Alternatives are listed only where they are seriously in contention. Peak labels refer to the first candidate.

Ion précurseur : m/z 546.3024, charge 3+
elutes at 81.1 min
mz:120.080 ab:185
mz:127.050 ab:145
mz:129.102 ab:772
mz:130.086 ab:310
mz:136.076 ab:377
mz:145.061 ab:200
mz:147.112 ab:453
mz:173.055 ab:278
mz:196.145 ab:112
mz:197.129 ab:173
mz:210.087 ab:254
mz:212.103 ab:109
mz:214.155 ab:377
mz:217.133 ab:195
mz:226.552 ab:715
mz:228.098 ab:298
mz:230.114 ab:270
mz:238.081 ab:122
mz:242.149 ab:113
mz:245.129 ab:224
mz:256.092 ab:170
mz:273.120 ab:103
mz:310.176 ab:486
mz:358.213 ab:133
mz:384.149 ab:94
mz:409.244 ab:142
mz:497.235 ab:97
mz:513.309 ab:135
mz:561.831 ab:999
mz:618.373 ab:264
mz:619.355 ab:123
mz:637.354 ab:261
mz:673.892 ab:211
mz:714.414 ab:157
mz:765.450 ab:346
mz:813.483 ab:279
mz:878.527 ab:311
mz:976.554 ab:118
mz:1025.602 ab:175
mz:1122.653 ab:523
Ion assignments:
147.112	y1+ +K
310.176	y2+ +Y
409.244	y3+ +V
637.354	y5+ +EV
765.450	y6+ +K
878.527	y7+ +L
1025.602	y8+ +F
513.309	y8++
1122.653	y9+ +P
561.831	y9++
618.373	y10++ +L
173.055	b2+ +DG
129.102	y1-H2O+
130.086	y1-NH3+
673.892	y11-NH3++
256.092	b3-H2O+
384.149	b4-H2O+
497.235	b5-H2O+
145.061	a2+
212.103	internal TQ-H2O
214.155	internal QL-CO
217.133	internal PF-CO
230.114	internal TQ
242.149	internal QL
245.129	internal PF
358.213	internal LPF
714.414	internal PFLKEV
120.080	imm. F
136.076	imm. Y
Matches:
1. DGTQLPFLKEVVYK (0.99)
Calculated mass: 1635.8872 Da
Precursor mass error: -1.1 ppm
Bonds covered: 10 of 13
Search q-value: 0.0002
Taxon: Fervidobacterium changbaicum
Measured neutral mass: 1635.885 Da

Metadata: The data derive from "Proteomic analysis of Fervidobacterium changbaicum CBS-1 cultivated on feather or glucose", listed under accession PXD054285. The sample material stems from Fervidobacterium changbaicum. Experimental condition: strain: CBS-1; genome: CP026721. The digestion used trypsin. The data come from Orbitrap Exploris 480.